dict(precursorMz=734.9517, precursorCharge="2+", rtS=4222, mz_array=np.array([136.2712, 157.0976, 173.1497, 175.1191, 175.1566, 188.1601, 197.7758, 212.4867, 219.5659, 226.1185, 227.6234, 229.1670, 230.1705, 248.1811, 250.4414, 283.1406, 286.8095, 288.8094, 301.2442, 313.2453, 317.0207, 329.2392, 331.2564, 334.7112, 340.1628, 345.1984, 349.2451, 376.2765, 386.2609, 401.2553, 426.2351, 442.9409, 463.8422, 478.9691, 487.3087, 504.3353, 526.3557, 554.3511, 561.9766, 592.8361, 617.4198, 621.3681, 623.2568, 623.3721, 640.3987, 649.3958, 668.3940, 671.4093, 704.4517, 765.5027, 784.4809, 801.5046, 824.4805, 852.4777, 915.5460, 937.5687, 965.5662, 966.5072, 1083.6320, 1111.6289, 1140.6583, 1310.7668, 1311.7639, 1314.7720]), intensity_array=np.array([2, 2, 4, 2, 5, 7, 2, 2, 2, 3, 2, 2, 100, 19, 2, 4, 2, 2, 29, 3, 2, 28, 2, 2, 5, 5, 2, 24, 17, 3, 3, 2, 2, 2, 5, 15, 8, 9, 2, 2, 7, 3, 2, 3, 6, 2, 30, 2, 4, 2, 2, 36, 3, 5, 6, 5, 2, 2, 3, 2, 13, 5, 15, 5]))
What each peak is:
- y1+, 376.28
- y2+, 504.34
- y3+, 617.42
- y4+, 704.45
- y5+, 801.50
- y5++, 401.26
- y6+, 915.55
- y8+, 1083.63
- y9+, 1140.66
- b1+, 329.24
- b2+, 386.26
- b4+, 554.35
- b5+, 668.39
- b7+, 852.48
- b8+, 965.57
- y2-NH3+, 487.31
- y5-NH3+, 784.48
- a1+, 301.24
- a4+, 526.36
- a5+, 640.40
- a7+, 824.48
- a8+, 937.57
- int. GPA, 226.12
- int. PAN, 283.14
- int. GPAN, 340.16
- int. PSLQ, 426.24
- whole tag, 230.17
Proposed peptide: (tmt)-VGPANPSLQK(tmt)
Match confidence: 99%
Could also be: nothing close
Chemical formula: C60[13C]8H115N15[15N]2O18 | Calculated monoisotopic mass: 1467.8815 Da | Error: +5.0 ppm | Bond coverage: 8 of 9 | Protein: Carbonic anhydrase 1 (Ca1, P13634) | Location: 151-160

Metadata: Species sampled: Mus musculus. Conditions of this sample: material: spinal cord, Triton X-100 insoluble fraction; extract: 0.5% Triton X-100 insoluble fraction. The protease used was trypsin. Source instrument: Orbitrap Fusion Lumos.